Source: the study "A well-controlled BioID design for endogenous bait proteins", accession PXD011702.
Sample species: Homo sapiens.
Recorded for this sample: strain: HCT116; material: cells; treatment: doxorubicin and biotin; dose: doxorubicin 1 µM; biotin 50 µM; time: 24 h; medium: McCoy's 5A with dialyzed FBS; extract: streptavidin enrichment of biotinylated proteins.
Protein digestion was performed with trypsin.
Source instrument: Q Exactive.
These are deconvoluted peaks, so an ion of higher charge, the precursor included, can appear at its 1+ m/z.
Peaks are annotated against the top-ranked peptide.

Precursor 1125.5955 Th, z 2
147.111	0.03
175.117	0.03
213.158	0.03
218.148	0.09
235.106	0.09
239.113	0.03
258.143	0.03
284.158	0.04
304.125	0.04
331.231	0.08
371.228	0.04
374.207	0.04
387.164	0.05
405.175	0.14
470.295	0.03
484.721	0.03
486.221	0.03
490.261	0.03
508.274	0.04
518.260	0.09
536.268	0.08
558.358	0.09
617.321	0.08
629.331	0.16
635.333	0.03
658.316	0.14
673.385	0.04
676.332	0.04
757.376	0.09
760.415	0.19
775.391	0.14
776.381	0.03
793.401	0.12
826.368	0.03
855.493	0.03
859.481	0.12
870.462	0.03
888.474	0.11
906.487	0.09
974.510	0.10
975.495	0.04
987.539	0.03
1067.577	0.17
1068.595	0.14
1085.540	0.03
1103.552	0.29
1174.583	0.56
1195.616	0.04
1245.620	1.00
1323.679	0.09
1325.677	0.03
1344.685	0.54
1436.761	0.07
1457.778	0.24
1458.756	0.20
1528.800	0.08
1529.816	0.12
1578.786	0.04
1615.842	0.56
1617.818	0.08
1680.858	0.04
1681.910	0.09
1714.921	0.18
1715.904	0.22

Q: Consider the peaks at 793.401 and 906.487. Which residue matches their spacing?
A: It works out to 113.086, which fits leucine or isoleucine (L/I) (residue mass 113.084).

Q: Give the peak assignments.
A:
147.11,y(1)
213.16,int IV
218.15,y(2)
235.11,b(2)
258.14,int VSA
304.13,b(3)-H2O
331.23,y(3)
371.23,int IVSA
405.18,b(4)-H2O
508.27,a(5)
518.26,b(5)-H2O
536.27,b(5)
558.36,y(5)
617.32,b(6)-H2O
635.33,b(6)
673.39,y(6)
760.42,y(7)
775.39,b(8)-H2O
793.40,b(8)
859.48,y(8)
888.47,b(9)-H2O
906.49,b(9)
974.51,y(9)
987.54,b(10)-H2O
1085.54,y(10)-H2O
1103.55,y(10)
1174.58,y(11)
1245.62,y(12)
1344.69,y(13)
1457.78,y(14)
1528.80,y(15)
1529.82,y(15) isotope
1615.84,y(16)
1714.92,y(17)

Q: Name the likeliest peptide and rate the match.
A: YASTIVSALVAAEDVSDNIIAK (0.99)

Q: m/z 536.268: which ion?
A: m/z 536.268, ion b(5), the first 5 residues (YASTI), charge 1+.

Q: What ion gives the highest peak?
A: m/z 1245.620 corresponds to y(12), i.e. the last 12 residues (AAEDVSDNIIAK), charge 1+.